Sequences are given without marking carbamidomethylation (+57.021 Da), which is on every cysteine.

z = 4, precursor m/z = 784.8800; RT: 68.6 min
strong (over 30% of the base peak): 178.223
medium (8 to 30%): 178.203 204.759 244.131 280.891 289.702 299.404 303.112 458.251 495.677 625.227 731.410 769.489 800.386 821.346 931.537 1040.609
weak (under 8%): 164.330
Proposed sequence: HQDDEPVNSQYFQTTSTNLSLSNK[GG]IR
Reliability: possible
Alternative assignments: nothing close
Measured neutral mass: 3135.491 Da
Labelled peaks: 625.227 [b(5)], 731.410 [y(5)], 821.346 [b(7)], 931.537 [y(7)]

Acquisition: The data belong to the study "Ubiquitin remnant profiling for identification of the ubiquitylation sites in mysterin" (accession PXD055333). Organism(s): Homo sapiens. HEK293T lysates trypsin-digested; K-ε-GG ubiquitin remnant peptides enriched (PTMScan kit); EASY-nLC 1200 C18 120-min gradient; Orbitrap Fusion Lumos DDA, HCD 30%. Sample details: strain: HEK293T; material: cells; genotype: mysterin wild type overexpression; extract: K-ε-GG ubiquitin remnant peptide enrichment. Cleavage enzyme: trypsin. Fragment spectra were generated by HCD and measured on Orbitrap Fusion Lumos.